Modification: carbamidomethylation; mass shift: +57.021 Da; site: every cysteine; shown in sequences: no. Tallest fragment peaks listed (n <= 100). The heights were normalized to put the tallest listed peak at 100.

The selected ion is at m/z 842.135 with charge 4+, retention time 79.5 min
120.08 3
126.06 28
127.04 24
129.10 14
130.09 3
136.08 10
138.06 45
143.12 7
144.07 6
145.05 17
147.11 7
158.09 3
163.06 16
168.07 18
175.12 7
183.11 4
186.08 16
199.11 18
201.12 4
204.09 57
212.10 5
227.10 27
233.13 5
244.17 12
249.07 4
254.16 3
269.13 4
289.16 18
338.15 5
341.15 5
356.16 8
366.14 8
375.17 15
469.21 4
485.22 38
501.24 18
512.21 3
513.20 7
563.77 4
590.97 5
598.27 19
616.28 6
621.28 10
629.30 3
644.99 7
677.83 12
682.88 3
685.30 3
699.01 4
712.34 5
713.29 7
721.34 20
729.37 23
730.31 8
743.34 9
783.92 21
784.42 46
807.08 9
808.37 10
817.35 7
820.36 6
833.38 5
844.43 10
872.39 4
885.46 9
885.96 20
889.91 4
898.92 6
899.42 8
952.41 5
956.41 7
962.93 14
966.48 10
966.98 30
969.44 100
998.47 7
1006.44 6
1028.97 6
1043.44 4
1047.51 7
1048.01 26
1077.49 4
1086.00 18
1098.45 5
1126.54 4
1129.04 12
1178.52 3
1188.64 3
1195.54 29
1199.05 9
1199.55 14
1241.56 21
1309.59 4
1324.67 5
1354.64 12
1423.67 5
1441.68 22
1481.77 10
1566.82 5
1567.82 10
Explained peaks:
ion	m/z
y8	969.44
y8²⁺	485.22
y10	1195.54
int. PE	227.10
b6	729.37
b13	1441.68
b11	1241.56
b13²⁺	721.34
y10²⁺	598.27
y4	501.24
b21²⁺	1086.00
int. PE-CO	199.11
y2	289.16
int. PYN	375.17
y18²⁺	962.93
b23²⁺ 13C	1199.55
b12	1354.64
b12²⁺	677.83
immonium Y	136.08
b11²⁺	621.28
y6	743.34
b23²⁺	1199.05
int. PGGGS	356.16
b18²⁺ 13C	899.42
int. PGN[Deamidated]QD	513.20
y1	175.12
b9	998.47
b18²⁺	898.92
y14-NH3²⁺	820.36
y19²⁺	1006.44
b20²⁺	1028.97
b6-NH3	712.34
int. NPE	341.15
y8-NH3	952.41
b13-H2O	1423.67
int. NP	212.10
y7	872.39
int. PGGG	269.13
int. IS	201.12
int. PENQ	469.21
int. IS-H2O	183.11
y11	1309.59
b21-NH3²⁺	1077.49
b10	1126.54
b10²⁺	563.77
b18-H2O²⁺	889.91
y1-NH3	158.09
y10-NH3	1178.52
b2	254.16
y5	629.30
ID: RPPYSQPGN[Deamidated]QDISPGGGSPYNPEPENQPDNR
Confidence: fairly confident, 90%
Elemental formula: C142H209N43O53
Share of listed intensity explained: 50%
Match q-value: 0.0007

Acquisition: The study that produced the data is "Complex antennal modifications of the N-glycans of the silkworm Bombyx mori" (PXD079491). In terms of species, the sample is from Bombyx mori. Sample conditions: extract: HILIC glycopeptide enrichment, trypsin in-solution digest. The digest was prepared with trypsin. Measured on Q Exactive HF (HCD).